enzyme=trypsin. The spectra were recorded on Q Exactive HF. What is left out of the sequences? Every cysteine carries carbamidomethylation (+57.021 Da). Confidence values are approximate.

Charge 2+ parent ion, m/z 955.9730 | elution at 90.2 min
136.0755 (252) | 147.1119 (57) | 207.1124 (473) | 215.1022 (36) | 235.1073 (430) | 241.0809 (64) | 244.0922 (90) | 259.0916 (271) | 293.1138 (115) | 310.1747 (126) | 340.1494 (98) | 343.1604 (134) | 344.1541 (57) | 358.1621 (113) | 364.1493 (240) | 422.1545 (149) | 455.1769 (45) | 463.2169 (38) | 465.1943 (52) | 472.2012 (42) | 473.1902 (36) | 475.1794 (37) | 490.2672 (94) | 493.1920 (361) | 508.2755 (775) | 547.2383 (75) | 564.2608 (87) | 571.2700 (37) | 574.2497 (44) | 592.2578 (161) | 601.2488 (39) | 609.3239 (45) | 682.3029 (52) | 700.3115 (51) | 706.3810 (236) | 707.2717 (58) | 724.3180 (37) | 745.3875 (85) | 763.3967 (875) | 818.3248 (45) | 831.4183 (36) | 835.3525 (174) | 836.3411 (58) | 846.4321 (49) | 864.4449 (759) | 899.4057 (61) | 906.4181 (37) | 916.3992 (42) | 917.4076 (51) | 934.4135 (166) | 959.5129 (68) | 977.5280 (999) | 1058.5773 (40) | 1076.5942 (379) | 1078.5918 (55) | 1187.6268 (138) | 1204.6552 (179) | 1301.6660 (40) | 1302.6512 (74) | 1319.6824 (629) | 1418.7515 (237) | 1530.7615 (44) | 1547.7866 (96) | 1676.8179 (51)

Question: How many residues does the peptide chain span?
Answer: Residues: 17.

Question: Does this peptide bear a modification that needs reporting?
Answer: No, there is none to report.

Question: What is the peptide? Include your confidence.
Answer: AYEEVDQVLTGPTPTYK
ID confidence: very high
Not ruled out: nothing close

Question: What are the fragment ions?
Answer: 977.53 [y9], 763.40 [y7], 508.28 [y4], 864.44 [y8], 1319.68 [y12], 207.11 [a2], 235.11 [b2], 1076.59 [y10], 493.19 [b4], 259.09 [EE internal], 136.08 [imm(Y)], 364.15 [b3], 1418.75 [y13], 706.38 [y6], 1204.66 [y11], 835.35 [b7], 934.41 [b8], 592.26 [b5], 422.15 [YEE internal], 1187.63 [y11-NH3], 343.16 [VDQ internal], 310.17 [y2], 293.11 [YE internal], 358.16 [EEV internal], 340.15 [EEV-H2O internal], 1547.79 [y14], 490.27 [y4-H2O], 244.09 [DQ internal], 745.39 [y7-H2O], 1302.65 [y12-NH3], 959.51 [y9-H2O], 241.08 [EE-H2O internal], 147.11 [y1], 465.19 [a4], 846.43 [y8-H2O], 609.32 [y5], 818.32 [b7-NH3], 574.25 [b5-H2O], 1530.76 [y14-NH3], 916.40 [b8-H2O], 472.20 [EVDQ internal], 1058.58 [y10-H2O], 1301.67 [y12-H2O], 463.22 [TPTY internal], 906.42 [a8], 475.18 [b4-H2O], 473.19 [EEVD internal], 215.10 [VD internal]

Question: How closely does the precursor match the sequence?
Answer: +0.3 ppm, based on a calculated m/z of 955.9727.

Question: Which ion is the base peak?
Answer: Ion y9 is the peak at m/z 977.5280: the last 9 residues (LTGPTPTYK), charge 1+.

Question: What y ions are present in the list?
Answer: y1, y2, y4, y5, y6, y7, y8, y9, y10, y11, y12, y13 and y14.

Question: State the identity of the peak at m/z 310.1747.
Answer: Ion: y2. m/z: 310.1747. Corresponds to the last 2 residues (YK), charge 1+.